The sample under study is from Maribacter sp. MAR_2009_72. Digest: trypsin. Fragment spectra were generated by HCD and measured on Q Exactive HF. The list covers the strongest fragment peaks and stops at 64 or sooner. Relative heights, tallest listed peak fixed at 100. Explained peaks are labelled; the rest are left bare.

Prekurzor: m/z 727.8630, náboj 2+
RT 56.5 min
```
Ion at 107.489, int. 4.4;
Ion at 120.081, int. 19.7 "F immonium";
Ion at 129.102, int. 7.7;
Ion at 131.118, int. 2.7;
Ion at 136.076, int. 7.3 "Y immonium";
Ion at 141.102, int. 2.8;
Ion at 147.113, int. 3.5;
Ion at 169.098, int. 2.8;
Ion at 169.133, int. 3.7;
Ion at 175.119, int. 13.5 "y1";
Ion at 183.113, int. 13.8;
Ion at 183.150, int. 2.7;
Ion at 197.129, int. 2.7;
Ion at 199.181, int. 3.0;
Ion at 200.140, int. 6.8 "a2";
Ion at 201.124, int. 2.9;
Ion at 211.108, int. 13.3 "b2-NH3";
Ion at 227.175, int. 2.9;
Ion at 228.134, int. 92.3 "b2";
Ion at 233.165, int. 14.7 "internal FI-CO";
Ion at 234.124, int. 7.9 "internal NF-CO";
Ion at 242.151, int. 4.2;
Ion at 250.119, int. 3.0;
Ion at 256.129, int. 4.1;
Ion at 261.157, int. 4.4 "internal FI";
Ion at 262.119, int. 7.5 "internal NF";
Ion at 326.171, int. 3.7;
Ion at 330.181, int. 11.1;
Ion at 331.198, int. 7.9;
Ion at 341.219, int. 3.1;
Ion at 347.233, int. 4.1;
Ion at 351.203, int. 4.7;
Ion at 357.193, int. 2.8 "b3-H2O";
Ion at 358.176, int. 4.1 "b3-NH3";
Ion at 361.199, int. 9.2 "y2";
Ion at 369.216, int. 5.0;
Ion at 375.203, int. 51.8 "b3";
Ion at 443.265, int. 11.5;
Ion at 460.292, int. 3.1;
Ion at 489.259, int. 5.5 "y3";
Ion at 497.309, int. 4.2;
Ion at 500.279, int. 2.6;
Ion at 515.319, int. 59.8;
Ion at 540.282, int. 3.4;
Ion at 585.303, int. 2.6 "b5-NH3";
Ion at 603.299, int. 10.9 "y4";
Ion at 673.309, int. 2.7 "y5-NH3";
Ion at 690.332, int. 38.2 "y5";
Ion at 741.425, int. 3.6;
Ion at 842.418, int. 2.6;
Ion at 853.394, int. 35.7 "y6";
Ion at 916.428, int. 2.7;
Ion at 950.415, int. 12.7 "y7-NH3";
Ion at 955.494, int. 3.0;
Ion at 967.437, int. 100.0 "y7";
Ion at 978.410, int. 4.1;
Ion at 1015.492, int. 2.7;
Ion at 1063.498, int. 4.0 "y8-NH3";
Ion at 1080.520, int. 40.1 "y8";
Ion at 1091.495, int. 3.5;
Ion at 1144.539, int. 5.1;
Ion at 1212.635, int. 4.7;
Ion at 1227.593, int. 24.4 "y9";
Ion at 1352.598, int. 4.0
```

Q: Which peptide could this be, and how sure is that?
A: LNFINYSNQWR
Confidence: 99%

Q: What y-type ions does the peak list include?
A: y1, y2, y3, y4, y5, y6, y7, y8 and y9.

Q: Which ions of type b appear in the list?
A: b2 and b3.

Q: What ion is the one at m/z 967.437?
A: m/z: 967.437 | Ion: y7 | Description: the last 7 residues (NYSNQWR), charge 1+